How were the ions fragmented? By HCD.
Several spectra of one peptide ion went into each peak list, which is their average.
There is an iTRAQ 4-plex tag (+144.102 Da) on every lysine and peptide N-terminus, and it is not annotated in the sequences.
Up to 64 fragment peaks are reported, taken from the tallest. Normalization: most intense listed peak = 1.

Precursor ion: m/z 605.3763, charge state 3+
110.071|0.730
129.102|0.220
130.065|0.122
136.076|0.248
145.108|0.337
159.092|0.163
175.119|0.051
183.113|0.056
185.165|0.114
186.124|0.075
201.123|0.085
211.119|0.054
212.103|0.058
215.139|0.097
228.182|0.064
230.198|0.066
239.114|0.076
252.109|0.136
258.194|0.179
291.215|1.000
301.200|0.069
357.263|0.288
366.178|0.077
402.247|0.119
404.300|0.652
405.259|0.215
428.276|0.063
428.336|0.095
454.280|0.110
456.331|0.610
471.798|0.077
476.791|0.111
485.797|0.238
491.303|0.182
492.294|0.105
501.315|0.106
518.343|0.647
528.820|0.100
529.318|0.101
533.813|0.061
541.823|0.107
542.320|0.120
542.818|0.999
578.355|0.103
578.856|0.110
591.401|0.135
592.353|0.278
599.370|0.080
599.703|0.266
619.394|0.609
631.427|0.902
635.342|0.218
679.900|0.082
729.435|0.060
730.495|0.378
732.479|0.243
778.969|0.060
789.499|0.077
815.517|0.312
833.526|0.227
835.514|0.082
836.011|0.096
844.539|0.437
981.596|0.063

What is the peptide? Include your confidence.
LVVYITHNVLNLK
Reliability: 99%
Other candidates: none in contention

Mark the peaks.
y1 (291.215) | y2 (404.300) | y3 (518.343) | y4 (631.427) | y5 (730.495) | y6 (844.539) | y7 (981.596) | y7²⁺ (491.303) | y8²⁺ (541.823) | y10²⁺ (679.900) | y11²⁺ (729.435) | y12²⁺ (778.969) | b1 (258.194) | b2 (357.263) | b3 (456.331) | b4 (619.394) | b5 (732.479) | b6 (833.526) | b7²⁺ (485.797) | b8²⁺ (542.818) | b9²⁺ (592.353) | y3-NH3 (501.315) | b6-H2O (815.517) | b7-H2O²⁺ (476.791) | b8-H2O²⁺ (533.813) | a1 (230.198) | a3 (428.336) | a4 (591.401) | p-H2O³⁺ (599.370) | p-NH3³⁺ (599.703) | int. TH-CO (211.119) | int. IT (215.139) | int. TH (239.114) | int. HN (252.109) | immonium H (110.071) | immonium Y (136.076) | tag ion (145.108) | y8²⁺ iso1 (542.320)

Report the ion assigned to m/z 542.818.
The peak at m/z 542.818 is the ion b8²⁺, which here means the first 8 residues (LVVYITHN), charge 2+.